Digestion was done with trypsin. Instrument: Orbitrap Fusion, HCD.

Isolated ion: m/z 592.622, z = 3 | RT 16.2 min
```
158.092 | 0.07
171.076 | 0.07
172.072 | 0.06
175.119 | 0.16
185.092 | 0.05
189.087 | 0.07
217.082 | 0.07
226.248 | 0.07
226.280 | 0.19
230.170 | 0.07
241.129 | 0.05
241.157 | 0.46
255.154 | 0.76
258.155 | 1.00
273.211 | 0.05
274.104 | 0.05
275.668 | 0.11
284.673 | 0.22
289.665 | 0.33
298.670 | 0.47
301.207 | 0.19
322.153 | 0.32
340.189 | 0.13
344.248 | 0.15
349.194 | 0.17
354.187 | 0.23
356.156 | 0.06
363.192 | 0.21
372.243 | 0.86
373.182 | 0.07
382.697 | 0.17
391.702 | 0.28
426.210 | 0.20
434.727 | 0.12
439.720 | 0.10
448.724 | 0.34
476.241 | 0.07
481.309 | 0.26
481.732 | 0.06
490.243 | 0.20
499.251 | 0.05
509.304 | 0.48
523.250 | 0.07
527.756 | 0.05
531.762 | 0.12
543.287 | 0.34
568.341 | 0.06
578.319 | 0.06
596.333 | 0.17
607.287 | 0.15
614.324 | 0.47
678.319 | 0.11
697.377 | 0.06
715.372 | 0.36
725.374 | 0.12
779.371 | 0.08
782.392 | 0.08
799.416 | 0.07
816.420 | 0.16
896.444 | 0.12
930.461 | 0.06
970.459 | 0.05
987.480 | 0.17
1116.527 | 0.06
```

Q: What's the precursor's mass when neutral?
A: Mass (neutral) 1774.844 Da, computed as (m/z − 1.00728) × 3.

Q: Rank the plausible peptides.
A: [TMT6plex]-AAHSEGNTTAGLDM[Oxidation]R (very high, 99%)

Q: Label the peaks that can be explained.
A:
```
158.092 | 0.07 y1-17
171.076 | 0.07 ?
172.072 | 0.06 internal-GN
175.119 | 0.16 y1
185.092 | 0.05 ?
189.087 | 0.07 internal-SE-28
217.082 | 0.07 internal-SE
226.248 | 0.07 ?
226.280 | 0.19 ?
230.170 | 0.07 cleaved tag
241.129 | 0.05 ?
241.157 | 0.46 ?
255.154 | 0.76 b3^2
258.155 | 1.00 y2-64
273.211 | 0.05 a1
274.104 | 0.05 internal-SEG
275.668 | 0.11 ?
284.673 | 0.22 ?
289.665 | 0.33 b4-18^2
298.670 | 0.47 b4^2
301.207 | 0.19 b1
322.153 | 0.32 y2
340.189 | 0.13 ?
344.248 | 0.15 a2
349.194 | 0.17 ?
354.187 | 0.23 b5-18^2
356.156 | 0.06 ?
363.192 | 0.21 b5^2
372.243 | 0.86 b2
373.182 | 0.07 y3-64
382.697 | 0.17 b6-18^2
391.702 | 0.28 b6^2
426.210 | 0.20 ?
434.727 | 0.12 ?
439.720 | 0.10 b7-18^2
448.724 | 0.34 b7^2
476.241 | 0.07 ?
481.309 | 0.26 a3
481.732 | 0.06 ?
490.243 | 0.20 b8-18^2
499.251 | 0.05 b8^2
509.304 | 0.48 b3
523.250 | 0.07 ?
527.756 | 0.05 ?
531.762 | 0.12 ?
543.287 | 0.34 y5-64
568.341 | 0.06 a4
578.319 | 0.06 b4-18
596.333 | 0.17 b4
607.287 | 0.15 y5
614.324 | 0.47 y6-64
678.319 | 0.11 y6
697.377 | 0.06 a5
715.372 | 0.36 y7-64
725.374 | 0.12 b5
779.371 | 0.08 y7
782.392 | 0.08 b6
799.416 | 0.07 ?
816.420 | 0.16 y8-64
896.444 | 0.12 b7
930.461 | 0.06 y9-64
970.459 | 0.05 ?
987.480 | 0.17 y10-64
1116.527 | 0.06 y11-64
```

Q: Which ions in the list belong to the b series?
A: b1, b2, b3, b4, b5, b6, b7 and b8.

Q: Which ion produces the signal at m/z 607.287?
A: The ion y5 accounts for m/z 607.287: the last 5 residues (GLDMR), charge 1+.